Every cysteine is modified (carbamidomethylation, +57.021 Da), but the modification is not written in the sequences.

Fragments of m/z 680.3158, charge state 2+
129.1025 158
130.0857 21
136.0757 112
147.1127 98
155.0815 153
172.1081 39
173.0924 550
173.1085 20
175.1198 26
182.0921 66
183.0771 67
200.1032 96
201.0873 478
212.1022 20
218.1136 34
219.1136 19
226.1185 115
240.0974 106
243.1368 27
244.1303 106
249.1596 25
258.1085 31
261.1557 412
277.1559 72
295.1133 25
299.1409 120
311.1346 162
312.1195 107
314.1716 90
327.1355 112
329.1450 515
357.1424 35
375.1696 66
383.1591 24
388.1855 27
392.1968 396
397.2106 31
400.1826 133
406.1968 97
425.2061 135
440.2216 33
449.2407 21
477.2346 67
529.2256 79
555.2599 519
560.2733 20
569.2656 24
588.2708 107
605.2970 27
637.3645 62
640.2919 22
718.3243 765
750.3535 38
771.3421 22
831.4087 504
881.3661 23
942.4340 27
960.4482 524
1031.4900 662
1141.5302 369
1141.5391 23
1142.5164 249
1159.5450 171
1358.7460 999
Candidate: AEQAEIYYMNK
Match probability: 99%
Other candidates: n/a
Calculated monoisotopic mass: 1358.6177 Da | Share of listed intensity explained: 77% | Bond coverage: 9 of 10 | Order not fixed by the main ion series: A1-E2
Assignments: 147.1127 y1, 261.1557 y2, 392.1968 y3, 555.2599 y4, 718.3243 y5, 831.4087 y6, 960.4482 y7, 1031.4900 y8, 1159.5450 y9, 201.0873 b2, 329.1450 b3, 400.1826 b4, 529.2256 b5, 129.1025 y1-H2O, 130.0857 y1-NH3, 244.1303 y2-NH3, 375.1696 y3-NH3, 942.4340 y7-H2O, 1141.5391 y9-H2O, 1142.5164 y9-NH3, 183.0771 b2-H2O, 311.1346 b3-H2O, 312.1195 b3-NH3, 383.1591 b4-NH3, 173.0924 a2, 172.1081 internal QA-CO, 200.1032 internal QA, 240.0974 internal EQ-H2O, 249.1596 internal IY-CO, 258.1085 internal EQ, 277.1559 internal IY, 295.1133 internal YM, 299.1409 internal YY-CO, 314.1716 internal AEI, 327.1355 internal YY, 388.1855 internal EIY-H2O, 406.1968 internal EIY, 440.2216 internal IYY, 477.2346 internal AEIY, 136.0757 imm. Y

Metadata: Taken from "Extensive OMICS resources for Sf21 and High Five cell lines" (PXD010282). The study's record names Spodoptera frugiperda and Trichoplusia ni. The sample: strain: High Five; material: cells; extract: tryptic peptides, high pH reversed-phase prefractionated; method: MaxQuant Andromeda peak list, HCD FTMS. Protein digestion was performed with trypsin. Multiply charged fragments may be listed at their singly charged m/z, since the data were charge-deconvoluted.